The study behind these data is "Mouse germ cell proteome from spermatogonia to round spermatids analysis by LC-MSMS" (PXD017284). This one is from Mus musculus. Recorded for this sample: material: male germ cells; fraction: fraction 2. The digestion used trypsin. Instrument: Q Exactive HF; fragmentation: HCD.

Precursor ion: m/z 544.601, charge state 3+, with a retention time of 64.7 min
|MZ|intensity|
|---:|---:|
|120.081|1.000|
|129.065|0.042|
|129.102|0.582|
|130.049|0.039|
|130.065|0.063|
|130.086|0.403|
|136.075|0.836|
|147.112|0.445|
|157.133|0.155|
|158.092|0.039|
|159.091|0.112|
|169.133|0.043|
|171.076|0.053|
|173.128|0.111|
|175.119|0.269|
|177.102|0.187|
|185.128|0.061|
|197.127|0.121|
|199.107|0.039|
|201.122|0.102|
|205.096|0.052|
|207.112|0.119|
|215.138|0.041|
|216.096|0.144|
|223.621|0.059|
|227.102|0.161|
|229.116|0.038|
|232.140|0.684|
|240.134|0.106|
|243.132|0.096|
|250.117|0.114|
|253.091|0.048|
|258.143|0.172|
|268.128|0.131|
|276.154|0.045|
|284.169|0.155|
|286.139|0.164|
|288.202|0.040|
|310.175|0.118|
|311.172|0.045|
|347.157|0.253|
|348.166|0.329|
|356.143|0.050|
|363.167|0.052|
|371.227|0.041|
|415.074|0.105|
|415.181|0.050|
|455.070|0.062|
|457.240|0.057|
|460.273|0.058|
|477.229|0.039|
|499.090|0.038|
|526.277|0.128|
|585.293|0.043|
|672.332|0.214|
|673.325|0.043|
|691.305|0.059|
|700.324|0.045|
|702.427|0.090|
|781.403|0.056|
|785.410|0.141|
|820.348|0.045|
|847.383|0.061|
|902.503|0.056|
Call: KLEMDTELSQFYK
Estimated confidence: very strong
Runners-up: n/a
Modified residues: none; Formula: C73H114N16O24S; Bond coverage: 6 of 12; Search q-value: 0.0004; Source protein: NEDD4-binding protein 2-like 2 (N4bp2l2, Q8JZS6); Observed mass: 1630.781 Da
Fragment annotation:
147.112 y(1)
310.175 y(2)
457.240 y(3)
672.332 y(5)
785.410 y(6)
371.227 b(3)
847.383 b(7)
129.102 y(1)-H2O
130.086 y(1)-NH3
700.324 b(6)-H2O
363.167 SQF internal
120.081 immonium F
136.075 immonium Y